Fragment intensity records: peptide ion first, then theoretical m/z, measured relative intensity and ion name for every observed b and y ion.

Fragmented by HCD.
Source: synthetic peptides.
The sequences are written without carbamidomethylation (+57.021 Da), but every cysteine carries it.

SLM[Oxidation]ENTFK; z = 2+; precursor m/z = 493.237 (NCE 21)
	(785.350 m/z, 100) "y6"
	(201.123 m/z, 43) "b2"
	(393.179 m/z, 32) "y6 2+"
	(638.314 m/z, 24) "y5"
	(449.721 m/z, 15) "y7 2+"
	(147.113 m/z, 6) "y1"
	(509.272 m/z, 6) "y4"
	(348.159 m/z, 4) "b3"
	(294.181 m/z, 4) "y2"
	(395.229 m/z, 4) "y3"
	(477.201 m/z, 2) "b4"
	(692.292 m/z, 2) "b6"
	(839.360 m/z, 1) "b7"
	(591.244 m/z, 1) "b5"
	(898.434 m/z, 1) "y7"

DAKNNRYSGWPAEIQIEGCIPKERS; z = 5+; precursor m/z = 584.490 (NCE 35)
	(616.341 m/z, 100) "y5"
	(596.778 m/z, 64) "b10 2+"
	(594.806 m/z, 59) "y10 2+"
	(538.264 m/z, 49) "y9 2+"
	(473.742 m/z, 38) "y8 2+"
	(745.345 m/z, 36) "b13 2+"
	(106.050 m/z, 28) "y1"
	(680.823 m/z, 27) "b12 2+"
	(658.835 m/z, 24) "y11 2+"
	(946.477 m/z, 18) "y8"
	(1075.520 m/z, 16) "y9"
	(503.739 m/z, 16) "b9 2+"
	(729.425 m/z, 14) "y6"
	(1192.549 m/z, 14) "b10"
	(715.377 m/z, 10) "y12 2+"
	(645.305 m/z, 10) "b11 2+"
	(308.674 m/z, 10) "y5 2+"
	(398.188 m/z, 8) "b10 3+"
	(187.071 m/z, 8) "b2"
	(262.151 m/z, 8) "y2"
	(519.289 m/z, 7) "y4"
	(391.194 m/z, 6) "y3"
	(1006.470 m/z, 5) "b9"
	(889.456 m/z, 4) "y7"
	(801.887 m/z, 4) "b14 2+"
	(779.898 m/z, 4) "y13 2+"
	(475.228 m/z, 3) "b8 2+"
	(638.324 m/z, 3) "y16 3+"
	(365.216 m/z, 3) "y6 2+"
	(315.166 m/z, 3) "b3"
	(1188.592 m/z, 2) "y20 2+"
	(1188.604 m/z, 2) "y10"
	(445.232 m/z, 2) "y7 2+"
	(297.157 m/z, 2) "y7 3+"
	(430.539 m/z, 2) "b11 3+"
	(429.209 m/z, 2) "b4"
	(272.130 m/z, 2) "b5 2+"
	(396.873 m/z, 2) "y10 3+"

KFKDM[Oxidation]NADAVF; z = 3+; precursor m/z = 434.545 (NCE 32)
	(166.086 m/z, 100) "y1"
	(483.721 m/z, 18) "b8 2+"
	(426.208 m/z, 8) "b7 2+"
	(1037.472 m/z, 6) "b9"
	(851.408 m/z, 5) "b7"
	(966.435 m/z, 5) "b8"
	(276.171 m/z, 5) "b2"
	(780.371 m/z, 5) "b6"
	(666.328 m/z, 3) "b5"
	(390.689 m/z, 3) "b6 2+"
	(519.240 m/z, 3) "b9 2+"
	(404.266 m/z, 2) "b3"
	(265.155 m/z, 2) "y2"

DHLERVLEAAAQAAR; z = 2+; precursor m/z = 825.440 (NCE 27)
	(767.926 m/z, 100) "y14 2+"
	(578.333 m/z, 7) "y11 2+"
	(658.363 m/z, 5) "y7"
	(175.119 m/z, 4) "y1"
	(992.516 m/z, 3) "b8"
	(999.558 m/z, 2) "y10"
	(702.865 m/z, 1) "b13 2+"
	(667.347 m/z, 1) "b12 2+"
	(699.397 m/z, 1) "y13 2+"
	(787.406 m/z, 1) "y8"
	(603.317 m/z, 1) "b11 2+"
	(253.093 m/z, 1) "b2"
	(495.220 m/z, 1) "b4"
	(1333.686 m/z, 1) "b12"
	(651.321 m/z, 1) "b5"
	(1134.590 m/z, 1) "b10"
	(738.384 m/z, 1) "b14 2+"
	(366.177 m/z, 1) "b3"
	(642.855 m/z, 1) "y12 2+"

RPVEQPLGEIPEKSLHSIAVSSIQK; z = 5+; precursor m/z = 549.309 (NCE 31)
	(482.272 m/z, 100) "b4"
	(610.331 m/z, 81) "b5"
	(812.457 m/z, 80) "y15 2+"
	(353.230 m/z, 44) "b3"
	(732.425 m/z, 35) "y7"
	(711.735 m/z, 35) "y20 3+"
	(254.161 m/z, 29) "b2"
	(962.031 m/z, 23) "y18 2+"
	(641.690 m/z, 22) "y18 3+"
	(541.974 m/z, 20) "y15 3+"
	(562.320 m/z, 17) "y5"
	(932.541 m/z, 16) "y9"
	(679.384 m/z, 14) "y19 3+"
	(147.113 m/z, 14) "y1"
	(475.287 m/z, 12) "y4"
	(579.668 m/z, 11) "y16 3+"
	(661.388 m/z, 11) "y6"
	(305.669 m/z, 10) "b5 2+"
	(699.409 m/z, 9) "y13 2+"
	(275.171 m/z, 9) "y2"
	(1069.600 m/z, 9) "y10"
	(845.509 m/z, 8) "y8"
	(354.195 m/z, 8) "b6 2+"
	(868.999 m/z, 7) "y16 2+"
	(535.304 m/z, 6) "y10 2+"
	(241.640 m/z, 6) "b4 2+"
	(635.362 m/z, 5) "y12 2+"

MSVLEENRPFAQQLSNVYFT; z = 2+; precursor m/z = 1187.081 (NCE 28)
	(959.461 m/z, 100) "b8"
	(972.486 m/z, 72) "b17 2+"
	(765.872 m/z, 50) "b13 2+"
	(1402.678 m/z, 49) "b12"
	(318.148 m/z, 40) "b3"
	(1274.620 m/z, 39) "b11"
	(822.414 m/z, 37) "b14 2+"
	(267.134 m/z, 35) "y2"
	(1203.583 m/z, 30) "b10"
	(1530.737 m/z, 27) "b13"
	(1643.821 m/z, 25) "b14"
	(219.080 m/z, 16) "b2"
	(701.843 m/z, 13) "b12 2+"
	(431.232 m/z, 13) "b4"
	(865.930 m/z, 12) "b15 2+"
	(430.197 m/z, 12) "y3"
	(1943.964 m/z, 11) "b17"
	(560.275 m/z, 11) "b5"
	(922.952 m/z, 11) "b16 2+"
	(1730.853 m/z, 10) "b15"
	(843.425 m/z, 9) "y7"
	(907.447 m/z, 8) "y15 2+"
	(689.317 m/z, 7) "b6"
	(971.483 m/z, 7) "y8"
	(1570.801 m/z, 7) "y13"
	(1056.514 m/z, 6) "b9"
	(637.814 m/z, 5) "b11 2+"
	(1684.844 m/z, 5) "y14"
	(803.360 m/z, 5) "b7"
	(643.309 m/z, 5) "y5"
	(1813.887 m/z, 4) "y15"
	(1054.017 m/z, 3) "b18 2+"
	(1942.929 m/z, 3) "y16"
	(1127.552 m/z, 2) "b19 2+"

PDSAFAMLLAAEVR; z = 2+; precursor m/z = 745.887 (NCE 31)
	(973.550 m/z, 100) "y9"
	(902.513 m/z, 78) "y8"
	(1120.618 m/z, 72) "y10"
	(771.472 m/z, 58) "y7"
	(658.388 m/z, 54) "y6"
	(300.119 m/z, 42) "b3"
	(545.304 m/z, 41) "y5"
	(213.087 m/z, 35) "b2"
	(371.156 m/z, 32) "b4"
	(1278.688 m/z, 31) "y12"
	(589.262 m/z, 22) "b6"
	(274.187 m/z, 22) "y2"
	(518.225 m/z, 18) "b5"
	(1191.655 m/z, 17) "y11"
	(1393.714 m/z, 17) "y13"
	(474.267 m/z, 16) "y4"
	(720.302 m/z, 11) "b7"
	(175.119 m/z, 10) "y1"
	(833.386 m/z, 9) "b8"
	(403.230 m/z, 7) "y3"
	(946.470 m/z, 4) "b9"
	(1017.507 m/z, 3) "b10"

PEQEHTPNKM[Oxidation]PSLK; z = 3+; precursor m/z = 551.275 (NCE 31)
	(465.758 m/z, 100) "y8 2+"
	(777.883 m/z, 91) "y13 2+"
	(930.508 m/z, 88) "y8"
	(227.103 m/z, 68) "b2"
	(361.659 m/z, 65) "b6 2+"
	(713.361 m/z, 63) "y12 2+"
	(147.113 m/z, 61) "y1"
	(444.282 m/z, 60) "y4"
	(311.135 m/z, 55) "b5 2+"
	(722.310 m/z, 46) "b6"
	(621.263 m/z, 39) "b5"
	(516.281 m/z, 28) "y9 2+"
	(355.161 m/z, 28) "b3"
	(584.811 m/z, 23) "y10 2+"
	(484.204 m/z, 16) "b4"
	(591.317 m/z, 16) "y5"
	(833.455 m/z, 9) "y7"
	(1031.555 m/z, 8) "y9"
	(531.254 m/z, 7) "b9 2+"
	(649.332 m/z, 7) "y11 2+"
	(260.197 m/z, 5) "y2"